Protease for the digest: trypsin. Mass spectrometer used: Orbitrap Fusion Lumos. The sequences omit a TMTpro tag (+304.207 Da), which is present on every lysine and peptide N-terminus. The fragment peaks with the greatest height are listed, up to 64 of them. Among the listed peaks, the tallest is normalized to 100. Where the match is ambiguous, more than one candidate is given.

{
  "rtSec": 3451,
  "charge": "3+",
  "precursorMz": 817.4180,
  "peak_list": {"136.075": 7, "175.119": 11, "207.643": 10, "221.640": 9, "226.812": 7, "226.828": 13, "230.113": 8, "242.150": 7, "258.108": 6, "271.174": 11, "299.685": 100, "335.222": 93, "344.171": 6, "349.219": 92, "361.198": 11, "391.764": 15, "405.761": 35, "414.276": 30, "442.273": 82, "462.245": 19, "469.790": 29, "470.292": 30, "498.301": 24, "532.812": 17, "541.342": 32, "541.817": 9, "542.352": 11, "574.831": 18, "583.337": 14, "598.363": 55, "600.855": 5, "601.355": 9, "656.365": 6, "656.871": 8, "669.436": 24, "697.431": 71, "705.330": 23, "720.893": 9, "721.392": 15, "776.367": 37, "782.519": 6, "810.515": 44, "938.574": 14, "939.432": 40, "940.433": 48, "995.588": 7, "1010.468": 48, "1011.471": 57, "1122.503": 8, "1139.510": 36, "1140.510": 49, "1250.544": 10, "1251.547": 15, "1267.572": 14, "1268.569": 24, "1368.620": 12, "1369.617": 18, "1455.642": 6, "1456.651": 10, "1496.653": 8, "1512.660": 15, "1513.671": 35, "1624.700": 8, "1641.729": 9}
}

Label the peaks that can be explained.
y1+ (175.119) | y2+ (361.198) | y3+ (462.245) | y5+ (705.330) | y6+ (776.367) | y7+ (939.432) | y8+ (1010.468) | y9+ (1139.510) | y10+ (1267.572) | y11+ (1368.620) | y12+ (1455.642) | y13+ (1512.660) | b1+ (442.273) | b1++ (221.640) | b2+ (541.342) | b2++ (271.174) | b3+ (598.363) | b3++ (299.685) | b4+ (697.431) | b4++ (349.219) | b5+ (810.515) | b5++ (405.761) | b6+ (938.574) | b6++ (469.790) | b7+ (995.588) | b7++ (498.301) | b8++ (541.817) | b10++ (656.365) | b11++ (720.893) | y2-NH3+ (344.171) | y10-NH3+ (1250.544) | b8-H2O++ (532.812) | b9-H2O++ (583.337) | a1+ (414.276) | a4+ (669.436) | a5+ (782.519) | internal TQ (230.113) | internal LQ (242.150) | internal QE (258.108) | Imm-Y (136.075) | b6++ isotope (470.292) | b10++ isotope (656.871) | b11++ isotope (721.392) | y8+ isotope (1011.471) | y9+ isotope (1140.510) | y10-NH3+ isotope (1251.547) | y11+ isotope (1369.617) | y12+ isotope (1456.651)

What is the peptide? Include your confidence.
#1 HVGVLQGSTQEAYANETWR	high

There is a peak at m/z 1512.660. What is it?
Peak at m/z 1512.660, assigned y13+: the last 13 residues (GSTQEAYANETWR), charge 1+.